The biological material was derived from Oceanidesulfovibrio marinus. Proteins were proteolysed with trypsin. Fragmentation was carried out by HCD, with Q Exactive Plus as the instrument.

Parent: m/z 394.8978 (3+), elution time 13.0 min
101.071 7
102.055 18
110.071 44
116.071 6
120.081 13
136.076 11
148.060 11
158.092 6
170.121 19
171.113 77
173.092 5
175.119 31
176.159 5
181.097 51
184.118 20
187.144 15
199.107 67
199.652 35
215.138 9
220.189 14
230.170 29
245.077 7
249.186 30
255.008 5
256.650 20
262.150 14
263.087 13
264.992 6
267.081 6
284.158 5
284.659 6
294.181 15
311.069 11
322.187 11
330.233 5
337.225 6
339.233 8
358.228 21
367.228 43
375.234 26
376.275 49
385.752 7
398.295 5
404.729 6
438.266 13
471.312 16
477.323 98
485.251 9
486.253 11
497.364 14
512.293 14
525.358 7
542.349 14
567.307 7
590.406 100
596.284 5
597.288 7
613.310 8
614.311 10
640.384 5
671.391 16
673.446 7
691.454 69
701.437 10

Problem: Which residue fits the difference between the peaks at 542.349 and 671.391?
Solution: Gap 129.042: glutamate (E), residue mass 129.043.

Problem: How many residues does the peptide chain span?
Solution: The peptide is 8 residues long.

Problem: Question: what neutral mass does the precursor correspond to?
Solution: 1181.672 Da, found by subtracting 1.00728 from the m/z and multiplying the difference by 3.

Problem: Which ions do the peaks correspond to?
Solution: y1 at 175.119 | y2 at 262.150 | y3 at 375.234 | y4 at 512.293 | y4++ at 256.650 | b1 at 358.228 | b2 at 471.312 | b3 at 542.349 | b4 at 671.391 | b5++ at 404.729 | y1-NH3 at 158.092 | a1 at 330.233 | Q immonium at 101.071 | E immonium at 102.055 | H immonium at 110.071 | intact tag at 230.170

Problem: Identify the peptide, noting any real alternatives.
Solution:
1) [+229.1629]-QLAEHISR (prob. 0.99)